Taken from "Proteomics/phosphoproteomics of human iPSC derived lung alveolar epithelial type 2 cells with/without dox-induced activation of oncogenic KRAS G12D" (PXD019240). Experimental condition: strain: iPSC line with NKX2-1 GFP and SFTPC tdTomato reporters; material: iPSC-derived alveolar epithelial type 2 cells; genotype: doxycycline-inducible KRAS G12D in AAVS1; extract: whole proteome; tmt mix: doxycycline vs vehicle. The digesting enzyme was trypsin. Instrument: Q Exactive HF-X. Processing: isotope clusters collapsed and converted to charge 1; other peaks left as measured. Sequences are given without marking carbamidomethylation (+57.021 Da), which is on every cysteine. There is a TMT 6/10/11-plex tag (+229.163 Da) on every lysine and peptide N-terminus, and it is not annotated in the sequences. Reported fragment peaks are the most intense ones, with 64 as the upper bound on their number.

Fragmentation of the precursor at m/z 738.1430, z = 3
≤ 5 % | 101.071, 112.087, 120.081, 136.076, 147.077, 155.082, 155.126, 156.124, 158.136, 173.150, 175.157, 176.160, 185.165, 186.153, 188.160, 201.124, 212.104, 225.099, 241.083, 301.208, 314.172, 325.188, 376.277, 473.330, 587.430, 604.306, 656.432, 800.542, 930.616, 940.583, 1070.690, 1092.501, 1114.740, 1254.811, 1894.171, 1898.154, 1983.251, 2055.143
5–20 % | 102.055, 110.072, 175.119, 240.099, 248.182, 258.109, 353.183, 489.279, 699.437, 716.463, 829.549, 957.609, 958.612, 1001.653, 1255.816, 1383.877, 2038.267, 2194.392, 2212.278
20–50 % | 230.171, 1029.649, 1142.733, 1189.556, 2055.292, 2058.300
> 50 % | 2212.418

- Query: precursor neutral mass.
  2211.407 Da, obtained as 3 × (m/z − 1.00728).

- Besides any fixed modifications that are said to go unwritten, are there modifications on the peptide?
  The answer is no.

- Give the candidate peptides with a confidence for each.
  1) KVNGTAIIQLPSKR - 99%

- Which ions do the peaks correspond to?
  y1 +R	175.119
y4 +PSK	716.463
y5 +L	829.549
y6 +Q	957.609
y7 +I	1070.690
y9 +AI	1254.811
b1 +K	587.430
b3 +VN	800.542
b5 +GT	958.612
b6 +A	1029.649
b7 +I	1142.733
b8 +I	1255.816
b9 +Q	1383.877
y4-NH3	699.437
a5	930.616
a6	1001.653
a7	1114.740
precursor	2212.418
imm. Q	101.071
imm. R-NH3	112.087
intact tag	230.171